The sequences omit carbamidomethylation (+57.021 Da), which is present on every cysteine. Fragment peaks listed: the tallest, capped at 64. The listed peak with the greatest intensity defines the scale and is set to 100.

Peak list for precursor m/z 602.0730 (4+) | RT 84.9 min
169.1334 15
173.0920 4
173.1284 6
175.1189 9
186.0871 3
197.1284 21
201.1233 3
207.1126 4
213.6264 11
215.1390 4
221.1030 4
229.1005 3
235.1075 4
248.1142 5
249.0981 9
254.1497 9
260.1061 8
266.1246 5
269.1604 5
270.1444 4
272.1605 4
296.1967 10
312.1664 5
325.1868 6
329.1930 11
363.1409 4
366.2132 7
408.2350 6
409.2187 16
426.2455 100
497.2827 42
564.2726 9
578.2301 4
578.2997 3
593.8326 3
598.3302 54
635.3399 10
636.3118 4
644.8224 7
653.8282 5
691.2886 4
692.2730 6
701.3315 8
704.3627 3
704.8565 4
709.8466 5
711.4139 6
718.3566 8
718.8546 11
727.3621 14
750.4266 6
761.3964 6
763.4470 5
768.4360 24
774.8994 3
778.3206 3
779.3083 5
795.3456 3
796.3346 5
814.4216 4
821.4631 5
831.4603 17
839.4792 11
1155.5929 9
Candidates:
- QHNSGANSKPVVSFIAGLTAPPGR - almost certain
Molecular formula: C105H169N33O32; Calculated monoisotopic mass: 2404.2611 Da; Precursor error: +0.7 ppm; Cleavages seen: 13 of 23; Source protein: Succinate--CoA ligase [ADP/GDP-forming] subunit alpha, mitochondrial (SUCLG1, A0A8C4IX68); Species: Dicentrarchus labrax; Observed mass: 2404.263 Da
Identified fragments: 426.2455 = y4, 598.3302 = y6, 497.2827 = y5, 768.4360 = y8, 197.1284 = PV internal, 409.2187 = y4-NH3, 169.1334 = PV-CO internal, 727.3621 = b14^2+, 329.1930 = y3, 839.4792 = y9, 718.8546 = b14-NH3^2+, 213.6264 = y4^2+, 296.1967 = PVV internal, 254.1497 = GLT-H2O internal, 175.1189 = y1, 249.0981 = b2-NH3, 718.3566 = b14-H2O^2+, 644.8224 = b13-H2O^2+, 711.4139 = y7, 692.2730 = b7-NH3, 750.4266 = y8-H2O, 408.2350 = y4-H2O, 312.1664 = y3-NH3, 821.4631 = y9-H2O, 266.1246 = b2, 796.3346 = b8, 248.1142 = b2-H2O, 779.3083 = b8-NH3, 653.8282 = b13^2+, 270.1444 = TAP internal, 578.2301 = b6-NH3, 215.1390 = LT internal, 691.2886 = b7-H2O, 272.1605 = GLT internal, 173.0920 = TA internal, 235.1075 = SF internal, 363.1409 = b3-NH3, 207.1126 = SF-CO internal, 186.0871 = AN internal, 774.8994 = b15-H2O^2+, 778.3206 = b8-H2O, 593.8326 = y12^2+

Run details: Species of origin: Dicentrarchus labrax. Experimental condition: material: liver; time: 85 days of feeding. Proteins were proteolysed with trypsin. Acquisition instrument: Q Exactive.